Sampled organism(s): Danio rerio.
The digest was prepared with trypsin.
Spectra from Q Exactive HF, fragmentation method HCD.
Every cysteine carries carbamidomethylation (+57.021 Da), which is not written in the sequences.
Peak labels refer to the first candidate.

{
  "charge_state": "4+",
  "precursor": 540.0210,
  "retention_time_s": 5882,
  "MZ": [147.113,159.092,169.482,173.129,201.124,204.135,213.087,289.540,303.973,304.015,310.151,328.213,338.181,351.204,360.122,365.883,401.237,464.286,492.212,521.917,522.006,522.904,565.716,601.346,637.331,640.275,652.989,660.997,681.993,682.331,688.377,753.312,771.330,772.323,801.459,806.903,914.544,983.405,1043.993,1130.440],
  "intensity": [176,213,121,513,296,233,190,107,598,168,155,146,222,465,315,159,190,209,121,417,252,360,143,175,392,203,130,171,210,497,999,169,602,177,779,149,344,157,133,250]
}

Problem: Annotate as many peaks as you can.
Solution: y1+ at 147.11, y2+ at 204.14, y3+ at 351.20, y4+ at 464.29, y5+ at 601.35, y6+ at 688.38, y7+ at 801.46, y7++ at 401.24, y8+ at 914.54, y11++ at 637.33, y14++ at 806.90, y17+++ at 652.99, y18+++ at 681.99, b2+ at 201.12, b6+ at 682.33, a2+ at 173.13, int(PD) at 213.09, int(THA) at 310.15, int(ISH) at 338.18, int(PDM(+15.99)) at 360.12, W immonium at 159.09

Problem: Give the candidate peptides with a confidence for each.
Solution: ISGWTHAMPDM(+15.99)IISHLFGK
Assignment confidence: strong